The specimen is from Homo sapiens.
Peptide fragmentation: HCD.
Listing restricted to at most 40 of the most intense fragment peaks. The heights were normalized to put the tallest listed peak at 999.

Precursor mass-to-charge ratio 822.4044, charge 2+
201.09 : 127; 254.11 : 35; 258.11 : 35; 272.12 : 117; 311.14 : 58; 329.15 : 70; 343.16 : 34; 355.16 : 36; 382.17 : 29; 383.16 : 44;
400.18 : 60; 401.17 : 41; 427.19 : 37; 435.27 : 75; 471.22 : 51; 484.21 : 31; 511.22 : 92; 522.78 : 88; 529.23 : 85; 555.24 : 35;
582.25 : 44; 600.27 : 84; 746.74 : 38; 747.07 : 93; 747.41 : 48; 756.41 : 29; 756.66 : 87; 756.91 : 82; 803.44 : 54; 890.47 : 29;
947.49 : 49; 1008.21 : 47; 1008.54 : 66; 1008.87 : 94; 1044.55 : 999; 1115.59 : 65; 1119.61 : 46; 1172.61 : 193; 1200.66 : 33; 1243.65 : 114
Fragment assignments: 435.27 is y3 +LFR; 803.44 is y7; 890.47 is y8 +S; 947.49 is y9 +G; 1044.55 is y10 +P; 522.78 is y10++; 1115.59 is y11 +A; 1172.61 is y12 +G; 1243.65 is y13 +A; 201.09 is b2 +EA; 272.12 is b3 +A; 401.17 is b4 +E; 529.23 is b6 +AG; 600.27 is b7 +A; 254.11 is b3-H2O; 383.16 is b4-H2O; 511.22 is b6-H2O; 582.25 is b7-H2O; 258.11 is int. EAG; 329.15 is int. AEAG; 343.16 is int. AAEA
ID: EAAEAGAPGSGPVDLFR (prob. 99%)
PTMs: none
Elemental formula: C71H110N20O25
Precursor mass error: -0.5 ppm
Explained intensity: 71%
From protein: Leukocyte receptor cluster member 1 (LENG1, Q96BZ8)
Residues: 64-80
Taxon: Homo sapiens
Precursor neutral mass: 1642.794 Da
Order not shown by the fragments: E1-A2, G11-D14, L15-R17